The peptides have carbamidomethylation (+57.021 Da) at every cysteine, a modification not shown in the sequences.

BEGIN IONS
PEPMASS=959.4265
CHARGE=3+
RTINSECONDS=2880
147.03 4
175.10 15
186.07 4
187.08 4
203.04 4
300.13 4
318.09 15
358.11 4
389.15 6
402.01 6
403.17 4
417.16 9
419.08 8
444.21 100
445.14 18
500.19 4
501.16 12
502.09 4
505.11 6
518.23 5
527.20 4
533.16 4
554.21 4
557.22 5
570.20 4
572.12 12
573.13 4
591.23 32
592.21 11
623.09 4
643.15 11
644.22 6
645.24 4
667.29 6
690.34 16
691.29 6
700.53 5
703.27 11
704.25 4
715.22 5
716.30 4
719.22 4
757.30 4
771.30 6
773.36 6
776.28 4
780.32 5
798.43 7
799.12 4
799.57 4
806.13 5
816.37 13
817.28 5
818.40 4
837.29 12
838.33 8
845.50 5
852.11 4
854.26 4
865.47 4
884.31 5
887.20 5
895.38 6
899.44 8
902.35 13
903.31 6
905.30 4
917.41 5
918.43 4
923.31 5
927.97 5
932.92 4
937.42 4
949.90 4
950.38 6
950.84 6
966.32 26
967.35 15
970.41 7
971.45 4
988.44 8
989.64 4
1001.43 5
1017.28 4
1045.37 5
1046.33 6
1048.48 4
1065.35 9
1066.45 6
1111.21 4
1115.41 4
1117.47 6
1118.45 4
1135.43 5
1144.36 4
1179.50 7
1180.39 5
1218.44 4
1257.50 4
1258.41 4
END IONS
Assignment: TTDVTGQITAFTSDDGSNVEM[+15.9949]VM[+15.9949]PGDR (almost certain)
Modifications: oxidation on M21 and oxidation on M23 | Molecular formula: C116H186N32O49S2 | Matched intensity: 58% | Bond coverage: 17 of 26 | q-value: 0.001 | Neutral mass: 2875.258 Da | Order not shown by the fragments: G6-Q7, T12-S17, P24-D26
Peaks accounted for:
- 175.10: y1
- 203.04: b2
- 300.13: b3-H2O
- 318.09: b3
- 417.16: b4
- 419.08: y7++
- 444.21: y4
- 445.14: y4 13C
- 500.19: b5-H2O
- 501.16: b5-NH3
- 502.09: b5-NH3 13C
- 518.23: b5
- 557.22: b6-H2O
- 591.23: y5
- 592.21: y5 13C
- 690.34: y6
- 691.29: y6 13C
- 703.27: b7
- 704.25: b7 13C
- 816.37: b8
- 817.28: b8 13C
- 837.29: y7
- 838.33: y7 13C
- 899.44: b9-H2O
- 917.41: b9
- 966.32: y8
- 967.35: y8 13C
- 970.41: b10-H2O
- 988.44: b10
- 989.64: b10 13C
- 1065.35: y9
- 1066.45: y9 13C
- 1117.47: b11-H2O
- 1135.43: b11
- 1179.50: y10
- 1180.39: y10 13C

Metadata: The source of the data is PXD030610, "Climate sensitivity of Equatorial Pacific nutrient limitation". 100–120 l seawater filtered on 3 µm and 0.2 µm filters; SDS/HEPES extraction, magnetic bead (SP3) cleanup, trypsin digestion; C18 nanoLC, 100-min gradient, Orbitrap Fusion DDA with ion-trap MS/MS; label-free spectral counting. Sample conditions: organism: marine plankton community; material: filtered near-surface seawater particles. Digestion was done with trypsin. The instrument used was Orbitrap Fusion. Low-resolution MS/MS; allow 0.5 m/z on fragment masses.